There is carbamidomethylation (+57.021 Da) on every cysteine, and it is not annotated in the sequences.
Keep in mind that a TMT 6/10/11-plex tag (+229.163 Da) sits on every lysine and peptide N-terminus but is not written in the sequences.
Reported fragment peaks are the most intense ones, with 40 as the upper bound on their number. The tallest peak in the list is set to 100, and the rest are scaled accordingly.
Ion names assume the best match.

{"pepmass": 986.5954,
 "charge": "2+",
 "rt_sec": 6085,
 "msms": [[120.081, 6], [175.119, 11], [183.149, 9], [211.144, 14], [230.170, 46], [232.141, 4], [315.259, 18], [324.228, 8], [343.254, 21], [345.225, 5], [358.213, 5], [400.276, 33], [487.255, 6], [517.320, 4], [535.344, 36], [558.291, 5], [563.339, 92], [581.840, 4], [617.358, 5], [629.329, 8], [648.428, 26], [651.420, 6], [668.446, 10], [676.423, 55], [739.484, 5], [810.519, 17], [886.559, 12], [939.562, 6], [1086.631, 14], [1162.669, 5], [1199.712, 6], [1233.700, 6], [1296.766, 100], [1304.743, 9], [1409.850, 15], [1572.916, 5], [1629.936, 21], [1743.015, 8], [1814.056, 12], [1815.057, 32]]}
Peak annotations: 175.119 y1 +R; 232.141 y2 +G; 345.225 y3 +I; 668.446 y6 +PLI; 739.484 y7 +A; 810.519 y8 +A; 939.562 y9 +E; 1086.631 y10 +F; 1199.712 y11 +I; 1296.766 y12 +P; 1409.850 y13 +I; 1572.916 y14 +Y; 1629.936 y15 +G; 343.254 b1 +L; 400.276 b2 +G; 563.339 b3 +Y; 676.423 b4 +I; 886.559 b6 +PI; 1162.669 b8 +FE; 1233.700 b9 +A; 1304.743 b10 +A; 651.420 y6-NH3; 315.259 a1; 535.344 a3; 648.428 a4; 183.149 internal-IP-CO; 211.144 internal-IP; 324.228 internal-IPI; 358.213 internal-PIF; 487.255 internal-PIFE; 558.291 internal-PIFEA; 629.329 internal-PIFEAA; 120.081 F immonium; 230.170 tag ion
Best match: LGYIPIFEAAPLIIGR
Estimated confidence: 99%
PTMs: only the fixed ones | Error: +0.1 ppm | Bonds covered: 13 of 15 | Neutral mass: 1971.176 Da | Stretches of unproven order: P11-I13

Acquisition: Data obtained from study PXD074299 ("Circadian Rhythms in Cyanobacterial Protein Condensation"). Taxonomy: Synechococcus elongatus PCC 7942 = FACHB-805. Conditions of this sample: strain: PCC 7942; time: dusk; extract: insoluble pellet fraction. enzyme=trypsin. Tandem mass spectra were obtained on Orbitrap Fusion Lumos by means of HCD fragmentation.